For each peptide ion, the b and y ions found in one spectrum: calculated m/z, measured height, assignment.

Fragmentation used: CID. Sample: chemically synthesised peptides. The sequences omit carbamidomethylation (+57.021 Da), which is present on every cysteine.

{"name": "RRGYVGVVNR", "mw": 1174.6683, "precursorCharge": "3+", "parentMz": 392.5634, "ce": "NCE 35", "msms": [[157.108, 11, "b2++"], [175.119, 37, "y1"], [185.619, 9, "b3++"], [194.619, 6, "y3++"], [244.153, 9, "y4++"], [267.151, 9, "b4++"], [272.664, 17, "y5++"], [289.162, 14, "y2"], [313.210, 9, "b2"], [316.685, 11, "b5++"], [322.198, 23, "y6++"], [345.196, 23, "b6++"], [370.231, 9, "b3"], [388.230, 34, "y3"], [394.730, 3, "b7++"], [432.240, 6, "y8++"], [444.264, 43, "b8++"], [487.299, 29, "y4"], [501.286, 100, "b9++"], [510.291, 46, "y9++"], [533.294, 6, "b4"], [544.320, 66, "y5"], [643.389, 6, "y6"], [689.384, 6, "b6"], [863.473, 3, "y8"]]}

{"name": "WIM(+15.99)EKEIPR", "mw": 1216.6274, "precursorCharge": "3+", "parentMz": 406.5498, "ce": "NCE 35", "msms": [[136.589, 2, "y2++"], [175.119, 3, "y1"], [193.132, 1, "y3++"], [257.653, 1, "y4++"], [272.172, 72, "y2"], [300.171, 4, "b2"], [321.700, 4, "y5++"], [385.256, 23, "y3"], [386.222, 6, "y6++"], [417.197, 1, "b6++"], [459.739, 43, "y7++"], [473.739, 2, "b7++"], [514.298, 17, "y4"], [516.281, 100, "y8++"]]}

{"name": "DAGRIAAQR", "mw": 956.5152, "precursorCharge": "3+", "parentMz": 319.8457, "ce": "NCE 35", "msms": [[175.119, 3, "y1"], [187.071, 12, "b2"], [187.611, 5, "y3++"], [223.130, 3, "y4++"], [244.093, 1, "b3"], [257.143, 3, "b5++"], [279.672, 1, "y5++"], [292.661, 7, "b6++"], [303.178, 10, "y2"], [357.722, 2, "y6++"], [374.215, 21, "y3"], [386.233, 100, "y7++"], [400.194, 3, "b4"], [421.751, 27, "y8++"], [445.252, 5, "y4"], [513.278, 1, "b5"]]}